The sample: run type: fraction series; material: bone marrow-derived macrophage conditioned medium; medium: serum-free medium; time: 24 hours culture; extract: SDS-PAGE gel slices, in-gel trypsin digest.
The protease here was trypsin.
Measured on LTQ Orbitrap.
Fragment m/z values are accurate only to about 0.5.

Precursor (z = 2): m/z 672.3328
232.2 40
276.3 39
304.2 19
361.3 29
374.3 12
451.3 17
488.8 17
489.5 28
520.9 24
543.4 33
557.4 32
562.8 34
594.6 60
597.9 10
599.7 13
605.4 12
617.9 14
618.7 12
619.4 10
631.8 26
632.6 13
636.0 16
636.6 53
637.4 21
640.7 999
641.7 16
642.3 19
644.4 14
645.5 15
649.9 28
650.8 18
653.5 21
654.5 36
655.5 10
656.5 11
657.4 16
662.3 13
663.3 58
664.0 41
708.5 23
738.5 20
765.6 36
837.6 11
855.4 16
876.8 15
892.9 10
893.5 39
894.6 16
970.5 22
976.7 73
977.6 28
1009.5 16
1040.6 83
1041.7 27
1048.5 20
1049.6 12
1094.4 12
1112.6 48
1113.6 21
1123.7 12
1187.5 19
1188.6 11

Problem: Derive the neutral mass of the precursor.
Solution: 1342.651 Da [(m/z − 1.00728) × 2].

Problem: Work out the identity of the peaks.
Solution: 232.2 [y_2], 276.3 [a_2], 361.3 [y_3], 489.5 [y_4], 520.9 [y_8++], 594.6 [y_9++], 708.5 [b_5], 765.6 [y_6], 893.5 [y_7], 894.6 [y_7 13C], 1040.6 [y_8], 1041.7 [y_8 13C], 1112.6 [b_8], 1113.6 [b_8 13C]

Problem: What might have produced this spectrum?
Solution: [+57.0215]-VFM[+15.9949]QEFKEGR
Confidence: 90%